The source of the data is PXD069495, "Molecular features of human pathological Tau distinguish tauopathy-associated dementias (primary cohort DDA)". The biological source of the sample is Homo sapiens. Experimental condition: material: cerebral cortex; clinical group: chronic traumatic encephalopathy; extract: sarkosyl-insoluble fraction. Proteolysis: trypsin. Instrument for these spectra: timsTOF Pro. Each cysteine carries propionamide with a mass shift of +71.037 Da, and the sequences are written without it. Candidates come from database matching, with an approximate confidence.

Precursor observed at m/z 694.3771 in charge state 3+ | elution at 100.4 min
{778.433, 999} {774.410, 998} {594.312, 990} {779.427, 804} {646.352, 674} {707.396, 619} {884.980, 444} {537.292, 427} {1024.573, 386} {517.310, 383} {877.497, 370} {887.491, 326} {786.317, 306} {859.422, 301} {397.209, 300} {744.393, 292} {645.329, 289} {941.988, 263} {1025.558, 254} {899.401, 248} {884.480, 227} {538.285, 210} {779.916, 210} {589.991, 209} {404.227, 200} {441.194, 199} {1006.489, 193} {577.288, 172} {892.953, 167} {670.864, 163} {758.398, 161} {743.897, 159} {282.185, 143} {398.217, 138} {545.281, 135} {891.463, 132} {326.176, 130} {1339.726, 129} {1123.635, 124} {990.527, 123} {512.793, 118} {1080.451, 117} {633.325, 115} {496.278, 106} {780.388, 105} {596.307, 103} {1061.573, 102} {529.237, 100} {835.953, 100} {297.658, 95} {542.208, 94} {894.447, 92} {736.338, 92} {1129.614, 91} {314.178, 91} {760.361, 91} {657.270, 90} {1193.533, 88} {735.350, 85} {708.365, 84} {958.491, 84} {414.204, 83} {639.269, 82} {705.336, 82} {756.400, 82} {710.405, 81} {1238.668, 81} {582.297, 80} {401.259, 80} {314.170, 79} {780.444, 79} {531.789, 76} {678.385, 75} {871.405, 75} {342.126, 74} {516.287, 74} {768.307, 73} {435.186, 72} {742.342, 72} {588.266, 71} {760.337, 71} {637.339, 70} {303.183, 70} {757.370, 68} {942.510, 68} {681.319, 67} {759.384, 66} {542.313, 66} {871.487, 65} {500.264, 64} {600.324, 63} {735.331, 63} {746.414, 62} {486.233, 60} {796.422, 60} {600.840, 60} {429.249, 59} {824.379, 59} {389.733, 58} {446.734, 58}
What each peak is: y4 537.292, y5 594.312, y5²⁺ 297.658, y6 707.396, y7 778.433, y8 877.497, y9 1024.573, y9²⁺ 512.793, y10 1123.635, y11 1238.668, y12 1339.726, y13²⁺ 743.897, y14²⁺ 779.427, y15²⁺ 835.953, y16²⁺ 884.480, y16³⁺ 589.991, y17²⁺ 941.988, b3 314.170, b9 958.491, y5-NH3 577.288, int DPLA 397.209, int PLAF 429.249, int AFTD 435.186, int PLAFTD 645.329, y16²⁺ iso1 884.980
Candidates: {"VVDPLAFTDVFVALGPQHR": 0.99}
Mods: none
Theoretical neutral mass: 2080.1106 Da
Precursor error: -0.5 ppm
Explained intensity: 43%
Bond coverage: 14 of 18
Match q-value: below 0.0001
From protein: Hyaluronan and proteoglycan link protein 4 (HAPLN4, Q86UW8)
Protein's organism: Homo sapiens